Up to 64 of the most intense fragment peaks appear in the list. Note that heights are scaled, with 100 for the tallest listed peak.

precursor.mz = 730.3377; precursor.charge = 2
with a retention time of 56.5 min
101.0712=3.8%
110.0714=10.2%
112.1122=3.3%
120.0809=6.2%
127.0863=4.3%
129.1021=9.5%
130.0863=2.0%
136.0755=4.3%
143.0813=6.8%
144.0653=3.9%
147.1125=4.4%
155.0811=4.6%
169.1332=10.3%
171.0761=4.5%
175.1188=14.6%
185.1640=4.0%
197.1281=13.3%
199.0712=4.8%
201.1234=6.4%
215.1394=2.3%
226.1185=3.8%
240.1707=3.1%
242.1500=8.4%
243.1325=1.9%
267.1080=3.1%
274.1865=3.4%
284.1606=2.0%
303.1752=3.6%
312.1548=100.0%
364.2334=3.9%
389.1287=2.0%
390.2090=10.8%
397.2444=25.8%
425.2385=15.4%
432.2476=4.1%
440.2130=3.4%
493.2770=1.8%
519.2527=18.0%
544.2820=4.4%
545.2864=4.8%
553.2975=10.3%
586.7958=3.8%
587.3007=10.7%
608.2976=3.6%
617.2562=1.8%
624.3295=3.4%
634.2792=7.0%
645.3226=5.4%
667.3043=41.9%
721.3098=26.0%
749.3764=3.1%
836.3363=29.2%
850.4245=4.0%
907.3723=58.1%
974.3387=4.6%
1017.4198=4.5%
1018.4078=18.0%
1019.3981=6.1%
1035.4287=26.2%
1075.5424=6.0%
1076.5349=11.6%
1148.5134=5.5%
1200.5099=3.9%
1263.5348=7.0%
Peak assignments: 175.12 y1 +R, 303.18 y2 +Q, 390.21 y3 +S, 519.25 y4 +E, 634.28 y5 +D, 721.31 y6 +S, 836.34 y7 +D, 907.37 y8 +A, 1035.43 y9 +Q, 1148.51 y10 +L, 1263.53 y11 +D, 197.13 b2 +(+26.02)-LG, 312.15 b3 +D, 425.24 b4 +L, 553.30 b5 +Q, 624.33 b6 +A, 617.26 y5-NH3, 1017.42 y9-H2O, 1018.41 y9-NH3, 112.11 a1, 169.13 a2, 284.16 a3, 397.24 a4, 242.15 internal LQ, 389.13 internal ADSD, 101.07 immonium Q
Call: (+26.02)-LGDLQADSDESQR
Confidence: 90%
Other candidates: n/a
Modified residues: an acetaldehyde adduct on the N-terminus
Calculated monoisotopic mass: 1458.6587 Da
Mass error: +1.5 ppm
Bonds covered: 11 of 12
Protein: Unconventional myosin-XVIIIa (Myo18a, Q9JMH9)
Position in protein: 1407-1419
Species: Mus musculus
Order not fixed by the main ion series: L1-G2

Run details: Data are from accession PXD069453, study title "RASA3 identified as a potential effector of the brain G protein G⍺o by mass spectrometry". Species of origin: Mus musculus. Experimental condition: material: whole brain lysate immunoprecipitate; treatment: anti-Gαo IP, GDP; dose: 100 µM nucleotide; extract: gel plug in-gel tryptic digest. Digestion: trypsin. For these measurements the instrument was Q Exactive Plus and fragmentation was done by HCD.